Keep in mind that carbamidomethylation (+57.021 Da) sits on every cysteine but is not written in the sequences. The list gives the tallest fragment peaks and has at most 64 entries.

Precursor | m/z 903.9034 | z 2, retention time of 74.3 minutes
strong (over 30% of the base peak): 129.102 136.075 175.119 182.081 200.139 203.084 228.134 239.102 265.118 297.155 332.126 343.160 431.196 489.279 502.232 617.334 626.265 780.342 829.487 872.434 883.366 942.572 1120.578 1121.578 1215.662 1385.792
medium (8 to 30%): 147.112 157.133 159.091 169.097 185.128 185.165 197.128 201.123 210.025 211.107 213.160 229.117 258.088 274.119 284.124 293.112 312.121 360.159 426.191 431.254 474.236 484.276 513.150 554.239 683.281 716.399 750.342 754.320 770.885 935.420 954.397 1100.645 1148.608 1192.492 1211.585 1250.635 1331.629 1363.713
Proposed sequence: AMEVALPCPAQEAEAGY (confidence 0.99)
PTMs: only the fixed ones; Molecular formula: C77H119N19O27S2; Theoretical neutral mass: 1805.7964 Da; Precursor error: -2.3 ppm; Cleavages seen: 7 of 16; Observed mass: 1805.792 Da; Order not shown by the fragments: A1-M2, P7-A15
Peak assignments: Y immonium at 136.075 | y1 at 182.081 | b2 at 203.084 | y2 at 239.102 | int(PAQ) at 297.155 | b3 at 332.126 | int(MEV) at 360.159 | b4 at 431.196 | a5 at 474.236 | b5 at 502.232 | int(PCPAQ) at 554.239 | int(PCPAQE) at 683.281 | y11 at 1192.492

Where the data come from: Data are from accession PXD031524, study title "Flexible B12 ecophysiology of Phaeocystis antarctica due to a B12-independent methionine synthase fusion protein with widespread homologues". Material from Phaeocystis antarctica was analysed. Proteins were digested with trypsin. The experiment used Q Exactive as its mass spectrometer.